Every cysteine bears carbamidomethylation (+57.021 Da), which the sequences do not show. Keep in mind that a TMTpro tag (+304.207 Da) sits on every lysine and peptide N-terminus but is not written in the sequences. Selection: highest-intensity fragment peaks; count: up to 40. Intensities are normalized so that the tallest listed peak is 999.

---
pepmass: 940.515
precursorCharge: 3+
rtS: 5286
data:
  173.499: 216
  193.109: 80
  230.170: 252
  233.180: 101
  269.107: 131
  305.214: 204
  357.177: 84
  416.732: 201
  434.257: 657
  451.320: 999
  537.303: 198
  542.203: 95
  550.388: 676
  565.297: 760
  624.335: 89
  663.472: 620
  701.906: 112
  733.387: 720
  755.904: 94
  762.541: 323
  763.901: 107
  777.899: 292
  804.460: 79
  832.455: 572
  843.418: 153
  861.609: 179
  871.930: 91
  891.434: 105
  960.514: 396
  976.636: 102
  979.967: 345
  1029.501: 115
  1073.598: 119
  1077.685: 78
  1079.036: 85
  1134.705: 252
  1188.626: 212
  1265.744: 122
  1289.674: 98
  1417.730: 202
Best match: EMPAVQLDTQHMGTDVVIVK, near certain, 99%
Matched intensity: 88%
Protein: SPRY domain-containing protein 7 (Spryd7, Q5M7T2)
Protein positions: 24-43
Protein's organism: Rattus norvegicus
Peak identities: internal-HM = 269.107, whole tag = 305.214, internal-QLD = 357.177, b1 = 434.257, y1 = 451.320, a2 = 537.303, y2 = 550.388, b2 = 565.297, internal-PAVQLD = 624.335, y3 = 663.472, y10^2 = 701.906, b4 = 733.387, y4 = 762.541, b11^2 = 777.899, a5 = 804.460, b5 = 832.455, b12^2 = 843.418, y5 = 861.609, b13^2 = 871.930, b6 = 960.514, y6 = 976.636, b15^2 = 979.967, b16^2 = 1029.501, b7 = 1073.598, y7 = 1077.685, b17^2 = 1079.036, y8 = 1134.705, b8 = 1188.626, y9 = 1265.744, b9 = 1289.674, b10 = 1417.730

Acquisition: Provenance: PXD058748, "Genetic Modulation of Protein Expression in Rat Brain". Organism of origin: Rattus norvegicus. Sample conditions: material: whole brain. Proteolysis was carried out with trypsin. Data were collected with HCD fragmentation on Orbitrap Fusion.